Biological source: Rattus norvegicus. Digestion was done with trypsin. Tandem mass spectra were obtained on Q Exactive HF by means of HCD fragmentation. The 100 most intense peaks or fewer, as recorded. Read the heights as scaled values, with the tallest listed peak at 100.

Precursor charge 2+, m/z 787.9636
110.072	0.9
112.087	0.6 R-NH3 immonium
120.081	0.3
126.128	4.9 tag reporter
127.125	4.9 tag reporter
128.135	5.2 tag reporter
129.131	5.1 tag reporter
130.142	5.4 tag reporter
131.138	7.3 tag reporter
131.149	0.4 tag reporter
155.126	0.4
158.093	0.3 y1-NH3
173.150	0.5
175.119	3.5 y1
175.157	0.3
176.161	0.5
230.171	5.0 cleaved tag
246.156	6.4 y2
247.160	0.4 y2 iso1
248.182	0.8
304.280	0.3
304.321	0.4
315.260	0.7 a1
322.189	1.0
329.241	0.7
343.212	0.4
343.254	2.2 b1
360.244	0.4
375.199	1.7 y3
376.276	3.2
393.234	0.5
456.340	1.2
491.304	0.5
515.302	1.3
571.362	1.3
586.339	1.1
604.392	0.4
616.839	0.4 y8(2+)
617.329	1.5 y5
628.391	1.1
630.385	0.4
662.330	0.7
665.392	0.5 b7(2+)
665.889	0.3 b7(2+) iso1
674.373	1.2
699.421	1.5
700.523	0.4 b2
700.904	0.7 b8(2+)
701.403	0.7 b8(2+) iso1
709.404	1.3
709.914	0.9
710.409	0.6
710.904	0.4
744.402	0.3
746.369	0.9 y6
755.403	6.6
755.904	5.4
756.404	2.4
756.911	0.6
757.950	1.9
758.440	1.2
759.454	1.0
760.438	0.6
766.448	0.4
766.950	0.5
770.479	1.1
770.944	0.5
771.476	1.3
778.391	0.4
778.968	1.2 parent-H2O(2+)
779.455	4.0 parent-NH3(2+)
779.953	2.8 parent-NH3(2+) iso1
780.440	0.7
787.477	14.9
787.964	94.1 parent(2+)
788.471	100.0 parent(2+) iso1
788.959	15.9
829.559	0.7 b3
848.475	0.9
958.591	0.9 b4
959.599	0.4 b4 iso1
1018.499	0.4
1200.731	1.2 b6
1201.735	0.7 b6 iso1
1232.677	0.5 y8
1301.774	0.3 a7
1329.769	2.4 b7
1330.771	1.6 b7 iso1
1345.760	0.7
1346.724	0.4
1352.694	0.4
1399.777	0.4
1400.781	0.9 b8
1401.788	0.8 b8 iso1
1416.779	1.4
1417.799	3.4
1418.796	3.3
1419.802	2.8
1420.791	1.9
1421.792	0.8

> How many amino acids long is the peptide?
The peptide has 9 residues.

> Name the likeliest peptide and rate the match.
(+229.16)-LK(+229.16)EELEEAR
Posterior probability: 99%
Close rivals: none

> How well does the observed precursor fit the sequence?
m/z calculated: 787.9613. Resulting error: +2.9 ppm.

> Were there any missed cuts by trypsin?
After K2; 1 in total.